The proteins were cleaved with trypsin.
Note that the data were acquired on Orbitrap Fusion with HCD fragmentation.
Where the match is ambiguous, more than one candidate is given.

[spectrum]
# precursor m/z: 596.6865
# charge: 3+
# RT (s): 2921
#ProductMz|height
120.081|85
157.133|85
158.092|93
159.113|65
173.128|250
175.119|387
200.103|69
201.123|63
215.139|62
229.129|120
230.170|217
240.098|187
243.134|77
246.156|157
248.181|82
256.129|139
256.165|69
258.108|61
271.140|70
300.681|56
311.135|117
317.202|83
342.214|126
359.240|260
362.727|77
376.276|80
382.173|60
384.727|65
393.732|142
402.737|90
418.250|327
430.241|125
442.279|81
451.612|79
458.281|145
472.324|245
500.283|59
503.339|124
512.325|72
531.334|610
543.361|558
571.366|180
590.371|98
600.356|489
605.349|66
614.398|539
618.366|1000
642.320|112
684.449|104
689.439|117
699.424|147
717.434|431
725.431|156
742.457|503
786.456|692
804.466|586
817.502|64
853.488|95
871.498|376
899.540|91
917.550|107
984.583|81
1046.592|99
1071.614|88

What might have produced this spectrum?
(+229.16)-STLSVSLEQAAILAR
Conf.: 99%

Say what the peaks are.
158.092 y1-17, 173.128 LS-28 internal, 175.119 y1, 200.103 QA internal, 201.123 LS internal, 215.139 TL internal, 229.129 y2-17, 230.170 whole tag, 240.098 EQ-18 internal, 243.134 LE internal, 246.156 y2, 256.165 AAI internal, 258.108 EQ internal, 271.140 QAA internal, 317.202 b1, 342.214 y3-17, 359.240 y3, 418.250 b2, 472.324 y4, 503.339 a3, 531.334 b3, 543.361 y5, 590.371 a4, 600.356 b4-18, 614.398 y6, 618.366 b4, 689.439 a5, 699.424 b5-18, 717.434 b5, 725.431 y7-17, 742.457 y7, 786.456 b6-18, 804.466 b6, 853.488 y8-18, 871.498 y8, 899.540 b7-18, 917.550 b7, 984.583 y9, 1046.592 b8, 1071.614 y10

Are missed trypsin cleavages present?
Count: 0.

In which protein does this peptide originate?
Phosphatidylinositol 3,4,5-trisphosphate-dependent Rac exchanger 1 protein (Prex1, A0A8I6GLR6), residues 1577 to 1591; the same sequence is also encoded elsewhere (other genes: 1).

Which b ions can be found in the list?
b1, b2, b3, b4, b5, b6, b7 and b8.

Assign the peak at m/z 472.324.
The peak at m/z 472.324 is assigned to y4, which represents the last 4 residues (ILAR), charge 1+.